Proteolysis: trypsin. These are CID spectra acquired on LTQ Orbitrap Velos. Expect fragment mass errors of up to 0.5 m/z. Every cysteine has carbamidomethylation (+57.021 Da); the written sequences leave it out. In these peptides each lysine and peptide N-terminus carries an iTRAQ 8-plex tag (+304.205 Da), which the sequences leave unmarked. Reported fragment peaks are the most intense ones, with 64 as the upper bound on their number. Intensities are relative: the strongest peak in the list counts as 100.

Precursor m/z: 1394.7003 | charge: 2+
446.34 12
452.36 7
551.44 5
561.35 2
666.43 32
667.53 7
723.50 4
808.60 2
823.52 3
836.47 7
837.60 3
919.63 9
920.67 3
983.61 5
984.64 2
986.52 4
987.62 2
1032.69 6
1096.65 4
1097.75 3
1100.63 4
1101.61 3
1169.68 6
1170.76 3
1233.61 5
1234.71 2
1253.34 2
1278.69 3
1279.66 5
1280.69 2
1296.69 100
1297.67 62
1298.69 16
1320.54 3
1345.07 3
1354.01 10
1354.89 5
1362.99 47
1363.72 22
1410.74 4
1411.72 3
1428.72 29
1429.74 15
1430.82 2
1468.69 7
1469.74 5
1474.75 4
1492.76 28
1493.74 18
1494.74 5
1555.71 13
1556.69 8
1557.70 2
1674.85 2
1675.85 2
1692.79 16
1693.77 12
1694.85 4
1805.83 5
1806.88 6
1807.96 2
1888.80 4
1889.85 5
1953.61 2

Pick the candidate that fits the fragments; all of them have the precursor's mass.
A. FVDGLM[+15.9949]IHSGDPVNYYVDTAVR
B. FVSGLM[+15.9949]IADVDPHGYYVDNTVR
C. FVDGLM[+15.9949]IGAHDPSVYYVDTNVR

Choose A, FVDGLM[+15.9949]IHSGDPVNYYVDTAVR. Matched b and y fragment ions: 21 for A, 6 for B and 9 for C.

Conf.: high, 99%
Fragment assignments: y4 at 446.34; b1 at 452.36; b2 at 551.44; y5 at 561.35; b3 at 666.43; b3 iso1 at 667.53; b4 at 723.50; a5 at 808.60; y7 at 823.52; b5 at 836.47; b5 iso1 at 837.60; b6 at 983.61; b6 iso1 at 984.64; y8 at 986.52; y8 iso1 at 987.62; b7 at 1096.65; b7 iso1 at 1097.75; y9 at 1100.63; y9 iso1 at 1101.61; b8 at 1233.61; b8 iso1 at 1234.71; y11-18 at 1278.69; y11-17 at 1279.66; y11-17 iso1 at 1280.69; y11 at 1296.69; y11 iso1 at 1297.67; y13 at 1468.69; y13 iso1 at 1469.74; b11-18 at 1474.75; b11 at 1492.76; b11 iso1 at 1493.74; y14 at 1555.71; y14 iso1 at 1556.69; y15-18 at 1674.85; y15 at 1692.79; y15 iso1 at 1693.77; y16 at 1805.83; y16 iso1 at 1806.88